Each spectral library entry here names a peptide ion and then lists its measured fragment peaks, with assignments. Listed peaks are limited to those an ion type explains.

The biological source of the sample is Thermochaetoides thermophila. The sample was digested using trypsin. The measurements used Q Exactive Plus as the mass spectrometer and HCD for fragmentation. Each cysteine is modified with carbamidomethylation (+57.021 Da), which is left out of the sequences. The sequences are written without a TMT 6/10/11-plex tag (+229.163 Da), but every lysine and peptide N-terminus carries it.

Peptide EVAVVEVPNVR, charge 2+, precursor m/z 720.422
175.119 325 y1
212.103 165 internal PN
230.170 491 intact tag
311.170 122 internal VPN
331.217 202 a1
359.212 629 b1
430.284 134 a2
458.280 430 b2
468.255 355 y4-NH3
485.282 237 y4
529.317 489 b3
584.351 635 y5
628.386 554 b4
713.392 186 y6
727.454 398 b5
812.461 397 y7
856.496 999 b6
911.529 306 y8
955.564 631 b7
982.567 632 y9
1081.638 542 y10
Confidence: almost certain

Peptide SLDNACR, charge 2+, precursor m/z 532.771
112.087 67 R-NH3 immonium
133.043 172 C(cam) immonium
158.092 155 y1-NH3
175.119 494 y1
230.170 363 intact tag
317.201 145 b1
318.122 280 y2-NH3
430.285 121 b2
503.203 92 y4-NH3
520.229 999 y4
523.765 146 precursor-H2O 2+
524.262 147 precursor-NH3 2+
545.312 884 b3
635.256 115 y5
659.355 574 b4
702.397 183 a5
730.392 558 b5
748.339 162 y6
862.428 149 a6
890.423 214 b6
Confidence: almost certain

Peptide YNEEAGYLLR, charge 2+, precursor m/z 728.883
136.075 495 Y immonium
158.092 116 y1-NH3
175.118 905 y1
230.169 897 intact tag
271.176 235 y2-NH3
288.202 90 y2
365.237 188 a1
393.232 289 b1
507.275 167 b2
608.323 126 a3
621.370 89 y5
636.316 241 b3
692.408 453 y6
719.876 198 precursor-H2O 2+
720.372 332 precursor-NH3 2+
737.363 112 a4
765.360 444 b4
821.450 305 y7
836.396 222 b5
893.419 999 b6
950.494 169 y8
1028.487 305 a7
1047.505 101 y9-NH3
1056.481 973 b7
1064.535 515 y9
1169.565 496 b8
1282.642 217 b9
Confidence: almost certain

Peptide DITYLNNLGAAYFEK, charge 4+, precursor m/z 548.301
120.080 682 F immonium
136.075 855 Y immonium
200.102 59 internal GAA
228.134 101 internal LN
229.092 121 internal NN
230.169 99 intact tag
244.157 80 y2-H2O 2+
326.696 60 y3 2+
342.176 76 internal LNN
345.196 76 b1
376.274 799 y1
458.280 144 b2
487.306 149 y2-H2O
505.317 999 y2
541.317 197 b3-H2O
559.328 490 b3
652.385 678 y3
694.396 94 a4
704.381 110 b4-H2O
722.391 819 b4
815.449 260 y4
835.475 358 b5
886.486 138 y5
949.518 217 b6
1014.543 156 y7
1046.535 87 b7-NH3
1063.560 195 b7
Confidence: almost certain

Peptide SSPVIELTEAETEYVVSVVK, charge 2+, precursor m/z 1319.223
230.169 846 intact tag
317.201 233 b1
376.237 197 a2
376.275 952 y1
404.233 535 b2
475.343 496 y2
557.386 294 y3-NH3
572.360 272 a4
574.410 288 y3
600.354 690 b4
661.442 991 y4
685.443 208 a5
713.439 607 b5
760.511 326 y5
842.482 999 b6
955.561 384 b7
1022.638 189 y7
1056.611 234 b8
1185.646 318 b9
1252.729 327 y9
1256.684 229 b10
1310.223 389 precursor-H2O 2+
1385.739 284 b11
1682.910 216 y13
Confidence: highly likely